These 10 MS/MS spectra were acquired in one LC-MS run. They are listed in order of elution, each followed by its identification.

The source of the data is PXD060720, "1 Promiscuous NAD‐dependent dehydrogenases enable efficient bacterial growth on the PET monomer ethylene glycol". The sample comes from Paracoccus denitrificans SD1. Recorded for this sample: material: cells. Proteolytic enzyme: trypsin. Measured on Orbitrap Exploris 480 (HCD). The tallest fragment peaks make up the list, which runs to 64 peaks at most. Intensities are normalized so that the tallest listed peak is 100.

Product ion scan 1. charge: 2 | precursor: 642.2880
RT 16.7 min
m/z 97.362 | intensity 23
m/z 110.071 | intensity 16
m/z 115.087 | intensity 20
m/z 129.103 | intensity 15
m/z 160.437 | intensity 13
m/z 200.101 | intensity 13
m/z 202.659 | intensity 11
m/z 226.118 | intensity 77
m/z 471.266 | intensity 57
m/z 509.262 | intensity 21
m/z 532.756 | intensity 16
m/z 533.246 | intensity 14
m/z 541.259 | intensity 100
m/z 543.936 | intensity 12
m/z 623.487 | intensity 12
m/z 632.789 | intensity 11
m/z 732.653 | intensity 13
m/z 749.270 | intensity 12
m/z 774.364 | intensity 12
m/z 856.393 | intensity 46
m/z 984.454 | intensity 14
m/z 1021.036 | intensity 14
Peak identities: [(509.262, "y_9-64^2"), (541.259, "y_9^2"), (856.393, "y_7"), (984.454, "y_8")]
Ranking:
#1 SDPQATAYQM[Oxidation]R: probable, 90%
Molecular formula: C52H82N16O20S; Protein: Catalase-peroxidase (katG, A1B4Z0); Organism: Paracoccus denitrificans

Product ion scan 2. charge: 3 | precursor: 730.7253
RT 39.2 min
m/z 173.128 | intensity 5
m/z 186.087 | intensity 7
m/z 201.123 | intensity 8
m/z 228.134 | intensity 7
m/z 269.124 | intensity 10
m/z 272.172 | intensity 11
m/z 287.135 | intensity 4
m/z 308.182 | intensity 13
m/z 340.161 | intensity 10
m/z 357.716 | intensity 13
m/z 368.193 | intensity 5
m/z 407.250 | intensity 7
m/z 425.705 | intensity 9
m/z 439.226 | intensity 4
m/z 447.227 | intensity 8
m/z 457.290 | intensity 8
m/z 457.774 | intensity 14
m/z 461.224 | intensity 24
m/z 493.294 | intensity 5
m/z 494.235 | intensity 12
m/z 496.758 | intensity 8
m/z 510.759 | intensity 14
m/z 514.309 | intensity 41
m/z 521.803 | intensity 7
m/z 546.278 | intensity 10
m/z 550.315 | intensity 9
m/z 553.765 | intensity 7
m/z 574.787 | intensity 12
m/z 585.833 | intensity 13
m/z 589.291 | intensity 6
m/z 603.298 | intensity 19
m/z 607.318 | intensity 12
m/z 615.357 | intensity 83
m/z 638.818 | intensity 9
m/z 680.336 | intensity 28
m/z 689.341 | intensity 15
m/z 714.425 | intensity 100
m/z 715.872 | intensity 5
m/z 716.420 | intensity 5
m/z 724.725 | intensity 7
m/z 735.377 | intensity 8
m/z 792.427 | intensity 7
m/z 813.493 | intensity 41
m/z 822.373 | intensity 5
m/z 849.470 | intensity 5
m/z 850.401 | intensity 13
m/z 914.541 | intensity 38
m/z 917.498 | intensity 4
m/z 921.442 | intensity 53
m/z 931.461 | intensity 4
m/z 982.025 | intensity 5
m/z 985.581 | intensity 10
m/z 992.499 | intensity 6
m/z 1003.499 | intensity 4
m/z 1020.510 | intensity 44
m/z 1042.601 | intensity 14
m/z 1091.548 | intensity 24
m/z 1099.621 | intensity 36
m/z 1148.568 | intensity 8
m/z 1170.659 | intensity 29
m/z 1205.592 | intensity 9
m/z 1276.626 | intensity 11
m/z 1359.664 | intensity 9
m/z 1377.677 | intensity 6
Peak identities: [(173.128, "int. TV-28"), (186.087, "int. AGG"), (201.123, "int. TV"), (228.134, "b_2"), (272.172, "y_2"), (287.135, "int. GGAT"), (308.182, "y_6^2"), (357.716, "y_7^2"), (368.193, "b_6^2"), (407.250, "y_8^2"), (425.705, "b_7^2"), (457.290, "y_4"), (457.774, "y_9^2"), (461.224, "b_8^2"), (493.294, "y_10^2"), (494.235, "b_4"), (510.759, "b_9^2"), (514.309, "y_5"), (521.803, "y_11^2"), (546.278, "b_10^2"), (550.315, "y_12^2"), (574.787, "b_11^2"), (585.833, "y_13^2"), (603.298, "b_12^2"), (607.318, "b_5"), (615.357, "y_6"), (638.818, "b_13^2"), (680.336, "b_14-18^2"), (689.341, "b_14^2"), (714.425, "y_7"), (724.725, "parent-18^3"), (735.377, "b_6"), (792.427, "y_17^2"), (813.493, "y_8"), (850.401, "b_7"), (914.541, "y_9"), (917.498, "y_19^2"), (921.442, "b_8"), (982.025, "y_20^2"), (985.581, "y_10"), (1020.510, "b_9"), (1042.601, "y_11"), (1091.548, "b_10"), (1099.621, "y_12"), (1148.568, "b_11"), (1170.659, "y_13"), (1205.592, "b_12"), (1276.626, "b_13"), (1359.664, "b_14-18"), (1377.677, "b_14")]
Ranking:
#1 VQEHIQDAVAGGATVVTGGKPR: secure, 99%
Molecular formula: C93H156N30O31; Protein: Succinate semialdehyde dehydrogenase (Pden_2257, A1B4A5); Organism: Paracoccus denitrificans

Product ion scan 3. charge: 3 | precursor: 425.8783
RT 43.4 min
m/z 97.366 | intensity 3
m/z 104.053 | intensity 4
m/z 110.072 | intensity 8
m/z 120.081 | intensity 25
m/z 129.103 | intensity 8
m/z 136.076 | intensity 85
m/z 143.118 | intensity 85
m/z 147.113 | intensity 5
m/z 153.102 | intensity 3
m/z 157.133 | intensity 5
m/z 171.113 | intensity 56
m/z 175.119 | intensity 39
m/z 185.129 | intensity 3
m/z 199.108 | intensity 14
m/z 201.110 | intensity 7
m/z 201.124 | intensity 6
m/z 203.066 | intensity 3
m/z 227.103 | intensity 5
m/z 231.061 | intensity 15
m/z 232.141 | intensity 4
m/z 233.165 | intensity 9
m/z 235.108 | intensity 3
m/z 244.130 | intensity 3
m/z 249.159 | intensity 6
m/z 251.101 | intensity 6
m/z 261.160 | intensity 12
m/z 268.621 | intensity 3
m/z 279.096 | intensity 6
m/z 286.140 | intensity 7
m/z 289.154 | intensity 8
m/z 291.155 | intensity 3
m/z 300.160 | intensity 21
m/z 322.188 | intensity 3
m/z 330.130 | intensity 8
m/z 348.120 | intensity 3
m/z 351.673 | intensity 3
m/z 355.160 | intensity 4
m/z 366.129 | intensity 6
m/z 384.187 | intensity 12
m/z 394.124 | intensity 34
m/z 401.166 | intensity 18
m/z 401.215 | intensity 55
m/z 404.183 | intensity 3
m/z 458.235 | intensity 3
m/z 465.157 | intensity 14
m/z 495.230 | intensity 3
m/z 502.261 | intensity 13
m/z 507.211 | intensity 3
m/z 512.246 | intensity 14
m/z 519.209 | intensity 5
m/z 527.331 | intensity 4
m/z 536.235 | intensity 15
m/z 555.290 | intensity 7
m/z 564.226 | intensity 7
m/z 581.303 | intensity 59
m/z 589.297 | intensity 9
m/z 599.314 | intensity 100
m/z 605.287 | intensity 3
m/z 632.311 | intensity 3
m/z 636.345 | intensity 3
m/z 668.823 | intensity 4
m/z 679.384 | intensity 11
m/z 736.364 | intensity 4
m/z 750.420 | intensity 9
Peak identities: [(136.076, "imm Y"), (143.118, "a_2"), (153.102, "b_2-18"), (171.113, "b_2"), (175.119, "y_1"), (199.108, "int. PT"), (201.110, "y_3^2"), (203.066, "int. DD-28"), (227.103, "int. PE"), (231.061, "int. DD"), (251.101, "int. DY-28"), (279.096, "int. DY"), (286.140, "b_3"), (291.155, "y_5-18^2"), (300.160, "y_5^2"), (330.130, "int. VDD"), (384.187, "y_3-17"), (394.124, "int. DDY"), (401.166, "b_4"), (401.215, "y_3"), (502.261, "y_4"), (507.211, "int. DDYI"), (536.235, "a_5"), (564.226, "b_5"), (581.303, "y_5-18"), (599.314, "y_5")]
Ranking:
#1 AVDDYIPTPER: secure, 99%
Molecular formula: C56H86N14O20; Protein: Elongation factor Tu (tuf1, A1B002); Organism: Paracoccus denitrificans

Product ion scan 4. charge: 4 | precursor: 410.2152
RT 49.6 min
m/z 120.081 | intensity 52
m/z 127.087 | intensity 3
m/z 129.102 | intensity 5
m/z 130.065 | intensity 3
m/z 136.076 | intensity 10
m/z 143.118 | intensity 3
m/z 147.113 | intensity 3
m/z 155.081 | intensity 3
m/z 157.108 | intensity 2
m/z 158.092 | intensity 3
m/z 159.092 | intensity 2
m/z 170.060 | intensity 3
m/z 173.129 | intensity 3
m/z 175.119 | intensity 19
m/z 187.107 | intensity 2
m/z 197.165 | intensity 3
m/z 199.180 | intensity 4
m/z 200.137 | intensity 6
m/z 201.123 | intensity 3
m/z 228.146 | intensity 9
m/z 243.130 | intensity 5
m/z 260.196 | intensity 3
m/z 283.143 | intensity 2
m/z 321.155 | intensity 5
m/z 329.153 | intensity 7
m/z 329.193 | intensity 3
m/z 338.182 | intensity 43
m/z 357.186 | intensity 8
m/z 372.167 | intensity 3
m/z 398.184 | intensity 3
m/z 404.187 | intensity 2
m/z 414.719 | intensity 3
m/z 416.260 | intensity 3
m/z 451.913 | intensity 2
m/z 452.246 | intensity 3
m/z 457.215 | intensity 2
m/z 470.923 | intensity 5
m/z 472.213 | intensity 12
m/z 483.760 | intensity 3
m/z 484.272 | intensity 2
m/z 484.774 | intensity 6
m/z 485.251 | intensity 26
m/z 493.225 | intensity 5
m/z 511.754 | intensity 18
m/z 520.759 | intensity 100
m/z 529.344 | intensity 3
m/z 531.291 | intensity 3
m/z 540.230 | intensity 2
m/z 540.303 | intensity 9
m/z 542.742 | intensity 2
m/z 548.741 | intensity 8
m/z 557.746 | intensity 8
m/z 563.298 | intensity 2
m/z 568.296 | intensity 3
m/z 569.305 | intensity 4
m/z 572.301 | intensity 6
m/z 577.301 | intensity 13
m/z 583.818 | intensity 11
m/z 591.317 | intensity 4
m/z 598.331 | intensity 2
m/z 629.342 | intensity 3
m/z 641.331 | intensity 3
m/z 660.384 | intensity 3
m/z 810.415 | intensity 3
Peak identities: [(120.081, "imm F"), (136.076, "imm Y"), (157.108, "y_1-18"), (158.092, "y_1-17"), (173.129, "int. SL-28"), (175.119, "y_1"), (201.123, "int. SL"), (228.146, "b_2"), (243.130, "y_3^2"), (321.155, "y_2-17"), (329.193, "a_3"), (338.182, "y_2"), (357.186, "b_3"), (414.719, "b_7^2"), (472.213, "b_4"), (483.760, "y_7^2"), (485.251, "y_3"), (511.754, "b_9-18^2"), (520.759, "b_9^2"), (531.291, "y_8-18^2"), (540.303, "y_8^2"), (568.296, "b_10-18^2"), (577.301, "b_10^2"), (583.818, "y_9^2"), (598.331, "y_4"), (641.331, "y_10^2"), (810.415, "y_6")]
Ranking:
#1 RAEDSLRPDLFYR: secure, 99%
Molecular formula: C72H112N22O22; Protein: Two component, sigma54 specific, transcriptional regulator, Fis family (Pden_2964, A1B6A4); Organism: Paracoccus denitrificans

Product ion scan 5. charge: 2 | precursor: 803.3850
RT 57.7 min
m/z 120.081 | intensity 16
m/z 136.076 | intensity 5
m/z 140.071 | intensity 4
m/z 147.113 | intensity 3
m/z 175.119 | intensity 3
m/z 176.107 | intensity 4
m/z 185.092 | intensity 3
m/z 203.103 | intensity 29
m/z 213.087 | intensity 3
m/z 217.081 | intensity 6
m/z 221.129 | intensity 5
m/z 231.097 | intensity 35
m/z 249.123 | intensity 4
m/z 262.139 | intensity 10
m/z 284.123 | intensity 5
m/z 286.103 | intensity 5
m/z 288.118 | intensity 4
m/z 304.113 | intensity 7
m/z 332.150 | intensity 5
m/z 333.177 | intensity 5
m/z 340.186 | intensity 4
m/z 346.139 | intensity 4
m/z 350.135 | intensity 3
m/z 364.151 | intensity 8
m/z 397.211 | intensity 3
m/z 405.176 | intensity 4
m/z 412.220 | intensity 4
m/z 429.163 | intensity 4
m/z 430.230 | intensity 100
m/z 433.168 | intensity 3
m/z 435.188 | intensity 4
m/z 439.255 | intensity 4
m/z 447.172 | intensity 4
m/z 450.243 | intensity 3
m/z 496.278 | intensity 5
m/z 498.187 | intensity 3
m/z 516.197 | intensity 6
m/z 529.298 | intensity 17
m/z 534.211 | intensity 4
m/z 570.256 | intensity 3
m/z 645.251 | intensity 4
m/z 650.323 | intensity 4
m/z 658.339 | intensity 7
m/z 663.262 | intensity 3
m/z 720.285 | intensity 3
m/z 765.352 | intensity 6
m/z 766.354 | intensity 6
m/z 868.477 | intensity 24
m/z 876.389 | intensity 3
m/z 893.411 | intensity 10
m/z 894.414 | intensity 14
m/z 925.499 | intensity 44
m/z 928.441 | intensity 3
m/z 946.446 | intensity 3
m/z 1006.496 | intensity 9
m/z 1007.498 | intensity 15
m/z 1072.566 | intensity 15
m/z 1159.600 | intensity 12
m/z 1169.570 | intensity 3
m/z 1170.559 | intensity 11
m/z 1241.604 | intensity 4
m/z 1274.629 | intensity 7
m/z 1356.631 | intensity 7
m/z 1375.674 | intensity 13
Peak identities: [(120.081, "imm F"), (147.113, "y_1"), (203.103, "a_2"), (213.087, "b_2-18"), (217.081, "int. TD"), (231.097, "b_2"), (262.139, "y_2"), (284.123, "int. PAD"), (286.103, "int. TDS-18"), (304.113, "int. TDS"), (333.177, "y_3"), (340.186, "int. PLE"), (350.135, "int. DSF"), (397.211, "int. GPLE"), (412.220, "y_4-18"), (429.163, "b_4-18"), (430.230, "y_4"), (439.255, "int. PLEV"), (447.172, "b_4"), (516.197, "b_5-18"), (529.298, "y_5"), (658.339, "y_6"), (663.262, "b_6-18"), (720.285, "b_7-18"), (868.477, "y_8"), (925.499, "y_9"), (1072.566, "y_10"), (1159.600, "y_11"), (1274.629, "y_12"), (1375.674, "y_13")]
Ranking:
#1 TETDSFGPLEVPADK: secure, 99%
Molecular formula: C70H108N16O27; Protein: Fumarate hydratase class II (fumC, A1B3A9); Organism: Paracoccus denitrificans
Further peaks fit a co-eluting peptide: FTDAYLQDAEFQR (2+, m/z 802.37): y_1 175.119, b_2 249.123, b_3 364.151, b_4 435.188, y_3 450.243, y_5 650.323, y_6 765.352, y_7 893.411, y_8 1006.496

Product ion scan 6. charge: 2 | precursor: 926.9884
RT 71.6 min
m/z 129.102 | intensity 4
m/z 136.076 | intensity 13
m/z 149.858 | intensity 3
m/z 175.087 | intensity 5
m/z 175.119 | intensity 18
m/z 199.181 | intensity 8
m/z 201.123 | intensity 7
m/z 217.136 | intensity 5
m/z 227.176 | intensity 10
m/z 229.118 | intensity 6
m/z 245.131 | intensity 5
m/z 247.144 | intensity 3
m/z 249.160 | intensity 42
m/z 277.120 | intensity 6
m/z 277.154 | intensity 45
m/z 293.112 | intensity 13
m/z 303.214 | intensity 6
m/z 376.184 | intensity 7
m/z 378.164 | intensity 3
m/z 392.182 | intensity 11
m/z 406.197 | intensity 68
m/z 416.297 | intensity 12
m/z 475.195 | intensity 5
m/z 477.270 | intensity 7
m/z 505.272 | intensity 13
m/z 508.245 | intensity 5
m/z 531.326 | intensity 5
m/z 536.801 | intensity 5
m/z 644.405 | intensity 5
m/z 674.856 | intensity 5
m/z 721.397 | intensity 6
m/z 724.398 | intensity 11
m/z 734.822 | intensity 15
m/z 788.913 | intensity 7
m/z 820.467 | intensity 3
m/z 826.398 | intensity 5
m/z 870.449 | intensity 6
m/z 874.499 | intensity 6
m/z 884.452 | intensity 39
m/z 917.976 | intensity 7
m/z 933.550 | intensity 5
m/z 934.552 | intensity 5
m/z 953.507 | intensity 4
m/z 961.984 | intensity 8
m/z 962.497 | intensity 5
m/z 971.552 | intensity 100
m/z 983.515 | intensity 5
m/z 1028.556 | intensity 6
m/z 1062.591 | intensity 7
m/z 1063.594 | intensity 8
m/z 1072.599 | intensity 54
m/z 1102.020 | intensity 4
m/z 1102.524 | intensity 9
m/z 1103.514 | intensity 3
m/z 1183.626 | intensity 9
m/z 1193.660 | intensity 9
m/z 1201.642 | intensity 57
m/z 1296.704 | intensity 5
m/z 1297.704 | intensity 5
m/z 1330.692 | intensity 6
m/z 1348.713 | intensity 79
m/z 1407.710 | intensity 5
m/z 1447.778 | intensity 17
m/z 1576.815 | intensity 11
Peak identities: [(136.076, "imm Y"), (175.119, "y_1"), (201.123, "int. EV-28"), (229.118, "int. EV"), (247.144, "int. VF"), (249.160, "a_2"), (277.120, "int. FE"), (277.154, "b_2"), (293.112, "int. YE"), (303.214, "y_2"), (376.184, "int. EVF"), (378.164, "int. FET"), (392.182, "int. YEV"), (406.197, "b_3"), (416.297, "y_3"), (477.270, "y_8-18^2"), (531.326, "y_4"), (536.801, "y_9^2"), (644.405, "y_5"), (674.856, "y_11^2"), (724.398, "y_12^2"), (788.913, "y_13^2"), (870.449, "y_14^2"), (874.499, "y_7"), (917.976, "parent-18^2"), (971.552, "y_8"), (1072.599, "y_9"), (1183.626, "y_10-18"), (1201.642, "y_10"), (1330.692, "y_11-18"), (1348.713, "y_11"), (1447.778, "y_12"), (1576.815, "y_13")]
Ranking:
#1 LYEVFETPTELDLKR: secure, 99%
Molecular formula: C85H133N19O27; Protein: Glutamate--tRNA ligase 1 (gltX1, A1B0F1); Organism: Paracoccus denitrificans

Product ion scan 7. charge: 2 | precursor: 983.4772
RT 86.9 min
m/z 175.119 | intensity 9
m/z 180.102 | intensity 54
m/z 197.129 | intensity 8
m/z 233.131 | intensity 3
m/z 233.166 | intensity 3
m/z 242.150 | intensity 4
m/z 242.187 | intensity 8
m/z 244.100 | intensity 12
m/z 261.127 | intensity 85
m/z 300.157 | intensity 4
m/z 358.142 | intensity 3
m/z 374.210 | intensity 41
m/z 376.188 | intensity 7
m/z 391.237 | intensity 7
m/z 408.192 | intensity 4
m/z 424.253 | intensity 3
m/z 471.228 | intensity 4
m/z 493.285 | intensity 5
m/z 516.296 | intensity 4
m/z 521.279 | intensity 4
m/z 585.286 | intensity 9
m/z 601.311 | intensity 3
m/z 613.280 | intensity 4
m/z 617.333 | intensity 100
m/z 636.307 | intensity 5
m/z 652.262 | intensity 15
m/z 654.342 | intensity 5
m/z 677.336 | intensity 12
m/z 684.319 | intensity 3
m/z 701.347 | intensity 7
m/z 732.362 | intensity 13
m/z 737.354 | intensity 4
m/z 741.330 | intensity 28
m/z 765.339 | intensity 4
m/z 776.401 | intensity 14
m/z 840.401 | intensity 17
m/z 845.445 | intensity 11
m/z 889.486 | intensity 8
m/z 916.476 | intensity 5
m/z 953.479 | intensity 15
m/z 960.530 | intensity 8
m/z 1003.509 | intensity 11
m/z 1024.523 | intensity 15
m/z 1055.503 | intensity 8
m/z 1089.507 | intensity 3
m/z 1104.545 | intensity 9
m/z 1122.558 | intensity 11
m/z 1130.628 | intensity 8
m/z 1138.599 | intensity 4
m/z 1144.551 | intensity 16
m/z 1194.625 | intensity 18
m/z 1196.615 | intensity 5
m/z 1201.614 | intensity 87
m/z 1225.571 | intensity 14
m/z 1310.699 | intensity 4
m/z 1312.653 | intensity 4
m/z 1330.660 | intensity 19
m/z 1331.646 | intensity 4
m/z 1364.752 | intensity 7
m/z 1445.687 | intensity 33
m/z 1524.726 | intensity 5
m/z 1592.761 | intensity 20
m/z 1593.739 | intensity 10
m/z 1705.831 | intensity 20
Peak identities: [(197.129, "b_2-64"), (233.131, "a_2"), (242.187, "y_2-18"), (261.127, "b_2"), (300.157, "int. ALD"), (358.142, "int. PEM"), (374.210, "b_3"), (376.188, "int. LFD"), (391.237, "y_3"), (408.192, "int. M[Oxidation]LF"), (471.228, "int. PEMI"), (493.285, "a_4"), (521.279, "b_4"), (585.286, "int. PTSALD"), (601.311, "y_11^2"), (617.333, "y_5"), (636.307, "b_5"), (701.347, "b_6-64"), (732.362, "y_6"), (737.354, "a_6"), (765.339, "b_6"), (845.445, "y_7"), (916.476, "y_8"), (1003.509, "y_9"), (1104.545, "y_10"), (1201.614, "y_11"), (1312.653, "y_12-18"), (1330.660, "y_12"), (1445.687, "y_13"), (1592.761, "y_14"), (1705.831, "y_15")]
Ranking:
#1 IM[Oxidation]LFDEPTSALDPEMIK: secure, 99%
Molecular formula: C87H140N18O29S2; Protein: L-aspartate ABC transporter ATP-binding protein / L-glutamine ABC transporter ATP-binding protein / L-glutamate ABC transporter ATP-binding protein / L-asparagine ABC transporter ATP-binding protein (Pden_0796, A1B064); Organism: Paracoccus denitrificans

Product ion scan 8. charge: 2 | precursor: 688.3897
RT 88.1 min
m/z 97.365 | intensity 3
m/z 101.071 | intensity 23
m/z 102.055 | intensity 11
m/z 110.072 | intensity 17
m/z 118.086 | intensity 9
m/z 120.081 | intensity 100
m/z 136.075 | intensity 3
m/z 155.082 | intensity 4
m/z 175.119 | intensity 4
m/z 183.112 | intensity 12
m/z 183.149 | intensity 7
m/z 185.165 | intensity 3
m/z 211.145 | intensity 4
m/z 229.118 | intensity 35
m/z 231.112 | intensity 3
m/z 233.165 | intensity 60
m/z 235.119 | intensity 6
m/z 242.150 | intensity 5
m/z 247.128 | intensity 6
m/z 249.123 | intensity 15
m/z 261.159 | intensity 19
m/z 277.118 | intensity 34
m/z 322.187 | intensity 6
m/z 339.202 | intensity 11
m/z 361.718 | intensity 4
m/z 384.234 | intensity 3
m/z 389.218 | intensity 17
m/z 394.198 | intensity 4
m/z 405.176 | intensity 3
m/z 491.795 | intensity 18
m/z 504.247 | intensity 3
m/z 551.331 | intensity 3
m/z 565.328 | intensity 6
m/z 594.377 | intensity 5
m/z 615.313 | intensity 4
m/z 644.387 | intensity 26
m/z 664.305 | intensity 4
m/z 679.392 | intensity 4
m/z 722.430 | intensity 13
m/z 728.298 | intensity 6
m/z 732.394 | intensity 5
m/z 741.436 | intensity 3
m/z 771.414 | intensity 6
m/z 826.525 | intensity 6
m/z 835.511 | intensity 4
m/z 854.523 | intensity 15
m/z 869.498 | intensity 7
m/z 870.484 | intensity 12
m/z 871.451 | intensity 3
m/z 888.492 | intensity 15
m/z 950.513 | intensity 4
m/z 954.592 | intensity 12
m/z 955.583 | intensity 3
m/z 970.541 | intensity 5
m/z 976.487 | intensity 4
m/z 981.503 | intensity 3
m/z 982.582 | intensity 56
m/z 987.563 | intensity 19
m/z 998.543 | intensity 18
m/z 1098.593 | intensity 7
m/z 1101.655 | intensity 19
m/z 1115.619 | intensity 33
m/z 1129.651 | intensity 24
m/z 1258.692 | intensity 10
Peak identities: [(101.071, "imm Q"), (102.055, "imm E"), (118.086, "y_1"), (120.081, "imm F"), (183.149, "int. PL-28"), (211.145, "int. PL"), (229.118, "y_2-18"), (233.165, "a_2"), (242.150, "int. LQ"), (247.128, "y_2"), (249.123, "int. FE-28"), (261.159, "b_2"), (277.118, "int. FE"), (339.202, "int. PLQ"), (384.234, "int. QVR"), (389.218, "b_3"), (394.198, "y_3"), (405.176, "int. QFE"), (491.795, "b_8^2"), (504.247, "y_4-18"), (565.328, "b_9^2"), (615.313, "int. PLQFE"), (644.387, "b_5"), (732.394, "y_6"), (741.436, "b_6"), (826.525, "a_7"), (854.523, "b_7"), (870.484, "y_7-18"), (888.492, "y_7"), (954.592, "a_8"), (970.541, "y_8-17"), (982.582, "b_8"), (987.563, "y_8"), (1098.593, "y_9-17"), (1101.655, "a_9"), (1115.619, "y_9"), (1129.651, "b_9"), (1258.692, "b_10")]
Ranking:
#1 FLQVRPLQFEV: secure, 99%
Molecular formula: C66H102N16O16; Protein: D-3-phosphoglycerate dehydrogenase (Pden_0814, A1B082); Organism: Paracoccus denitrificans

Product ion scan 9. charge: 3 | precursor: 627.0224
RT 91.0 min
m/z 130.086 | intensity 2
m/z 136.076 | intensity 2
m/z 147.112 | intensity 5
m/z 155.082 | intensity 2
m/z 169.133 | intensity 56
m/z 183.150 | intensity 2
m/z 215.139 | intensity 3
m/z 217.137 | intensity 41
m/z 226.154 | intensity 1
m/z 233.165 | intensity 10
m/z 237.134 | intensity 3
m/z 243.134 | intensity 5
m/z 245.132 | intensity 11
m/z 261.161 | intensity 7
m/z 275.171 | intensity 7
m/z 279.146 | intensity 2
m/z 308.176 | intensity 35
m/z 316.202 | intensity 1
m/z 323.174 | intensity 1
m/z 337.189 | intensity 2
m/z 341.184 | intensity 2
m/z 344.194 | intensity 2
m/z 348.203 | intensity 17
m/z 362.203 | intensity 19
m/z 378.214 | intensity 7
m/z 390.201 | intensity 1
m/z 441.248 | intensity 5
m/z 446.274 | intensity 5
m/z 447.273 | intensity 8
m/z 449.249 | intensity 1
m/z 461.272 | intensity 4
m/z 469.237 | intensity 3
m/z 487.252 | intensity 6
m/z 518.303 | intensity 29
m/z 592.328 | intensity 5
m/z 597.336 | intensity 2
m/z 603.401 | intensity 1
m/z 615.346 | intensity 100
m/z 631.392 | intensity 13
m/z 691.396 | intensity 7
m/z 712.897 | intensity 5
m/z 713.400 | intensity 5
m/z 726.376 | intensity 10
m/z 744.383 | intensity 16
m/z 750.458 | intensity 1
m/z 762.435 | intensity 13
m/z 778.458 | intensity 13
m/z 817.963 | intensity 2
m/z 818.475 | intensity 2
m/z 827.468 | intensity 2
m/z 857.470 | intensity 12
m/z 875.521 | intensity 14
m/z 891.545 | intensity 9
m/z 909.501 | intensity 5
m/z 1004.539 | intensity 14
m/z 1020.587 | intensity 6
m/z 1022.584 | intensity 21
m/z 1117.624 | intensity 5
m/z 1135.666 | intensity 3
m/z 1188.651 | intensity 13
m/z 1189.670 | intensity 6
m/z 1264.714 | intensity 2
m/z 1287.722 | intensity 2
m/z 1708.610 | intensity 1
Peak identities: [(130.086, "y_1-17"), (147.112, "y_1"), (155.082, "int. PG"), (215.139, "int. LE-28"), (217.137, "a_2"), (233.165, "int. IF-28"), (237.134, "int. HV"), (243.134, "int. LE"), (245.132, "b_2"), (261.161, "int. IF"), (275.171, "y_3"), (308.176, "y_7^2"), (341.184, "int. PGVS"), (344.194, "y_4-18"), (348.203, "int. PLH"), (362.203, "y_4"), (390.201, "int. FLE"), (447.273, "int. PLHV"), (461.272, "y_5"), (469.237, "int. PGVSGA"), (487.252, "int. FLEP"), (592.328, "b_5"), (597.336, "y_7-18"), (615.346, "y_7"), (631.392, "int. PLHVAI"), (691.396, "b_6"), (712.897, "y_14^2"), (713.400, "y_14^2 iso1"), (726.376, "y_8-18"), (744.383, "y_8"), (762.435, "b_7"), (817.963, "y_16^2"), (857.470, "y_9"), (875.521, "b_8"), (1004.539, "y_10"), (1022.584, "b_9"), (1117.624, "y_11"), (1135.666, "b_10"), (1188.651, "y_12"), (1264.714, "b_11"), (1287.722, "y_13")]
Ranking:
#1 LMPLHVAIFLEPGVSGAK: secure, 99%
Molecular formula: C88H143N21O22S; Protein: 4-hydroxy-tetrahydrodipicolinate synthase (dapA, A1AZX2); Organism: Paracoccus denitrificans

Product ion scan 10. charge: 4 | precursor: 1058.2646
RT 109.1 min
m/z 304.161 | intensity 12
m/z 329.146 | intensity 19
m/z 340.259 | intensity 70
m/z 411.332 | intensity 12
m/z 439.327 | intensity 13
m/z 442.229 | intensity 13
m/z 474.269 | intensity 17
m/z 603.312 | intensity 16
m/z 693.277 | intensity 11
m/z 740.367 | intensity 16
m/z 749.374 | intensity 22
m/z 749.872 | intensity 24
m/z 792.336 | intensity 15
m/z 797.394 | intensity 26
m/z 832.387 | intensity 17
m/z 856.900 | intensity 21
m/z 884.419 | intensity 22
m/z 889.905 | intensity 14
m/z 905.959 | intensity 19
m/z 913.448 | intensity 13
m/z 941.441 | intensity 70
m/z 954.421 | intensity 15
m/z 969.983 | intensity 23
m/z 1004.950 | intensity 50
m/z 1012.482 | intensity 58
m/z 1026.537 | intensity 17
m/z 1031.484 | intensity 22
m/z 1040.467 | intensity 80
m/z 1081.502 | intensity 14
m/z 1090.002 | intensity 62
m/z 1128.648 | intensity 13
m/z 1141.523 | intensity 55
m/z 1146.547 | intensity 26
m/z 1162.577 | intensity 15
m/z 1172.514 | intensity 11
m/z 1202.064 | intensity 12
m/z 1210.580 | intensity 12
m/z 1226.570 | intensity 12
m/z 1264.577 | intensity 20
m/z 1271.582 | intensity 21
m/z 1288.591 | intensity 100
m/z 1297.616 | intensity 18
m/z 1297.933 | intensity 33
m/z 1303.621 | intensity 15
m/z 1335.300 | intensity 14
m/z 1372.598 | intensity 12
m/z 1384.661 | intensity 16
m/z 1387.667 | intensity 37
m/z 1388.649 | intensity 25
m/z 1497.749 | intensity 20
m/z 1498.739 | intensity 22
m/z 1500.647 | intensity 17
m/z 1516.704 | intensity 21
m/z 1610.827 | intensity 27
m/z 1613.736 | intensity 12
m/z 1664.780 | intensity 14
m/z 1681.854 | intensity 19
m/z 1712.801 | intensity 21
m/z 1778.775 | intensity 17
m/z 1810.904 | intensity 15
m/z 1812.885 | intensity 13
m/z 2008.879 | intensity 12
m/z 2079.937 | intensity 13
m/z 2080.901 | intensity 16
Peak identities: [(304.161, "y_2"), (329.146, "int. AEQ"), (340.259, "b_3"), (411.332, "a_4"), (439.327, "b_4"), (442.229, "int. LAEQ"), (474.269, "y_4"), (603.312, "y_5"), (740.367, "y_6"), (749.374, "b_13^2"), (749.872, "b_13^2 iso1"), (797.394, "y_7"), (832.387, "y_15^2"), (884.419, "y_8"), (889.905, "y_16^2"), (905.959, "b_16^2"), (913.448, "b_8"), (941.441, "y_9"), (954.421, "y_17^2"), (969.983, "b_17^2"), (1004.950, "y_18^2"), (1012.482, "y_10"), (1026.537, "b_18^2"), (1040.467, "y_19^2"), (1081.502, "y_20-17^2"), (1090.002, "y_20^2"), (1141.523, "y_11"), (1146.547, "y_21^2"), (1202.064, "y_22-17^2"), (1210.580, "y_22^2"), (1264.577, "y_34^3"), (1271.582, "y_12-17"), (1288.591, "y_12"), (1297.616, "y_35^3"), (1335.300, "y_36^3"), (1387.667, "y_13"), (1497.749, "b_13"), (1516.704, "y_14"), (1610.827, "b_14"), (1664.780, "b_30-18^2"), (1681.854, "b_15"), (1778.775, "y_16"), (1810.904, "b_16"), (2008.879, "y_18"), (2079.937, "y_19")]
Ranking:
#1 ILLVDDEDDLREALAEQLVATEDFEVFEAGSGHEAVER: secure, 99%
Molecular formula: C183H285N47O68; Protein: Two component transcriptional regulator, winged helix family (Pden_2374, A1B4M0); Organism: Paracoccus denitrificans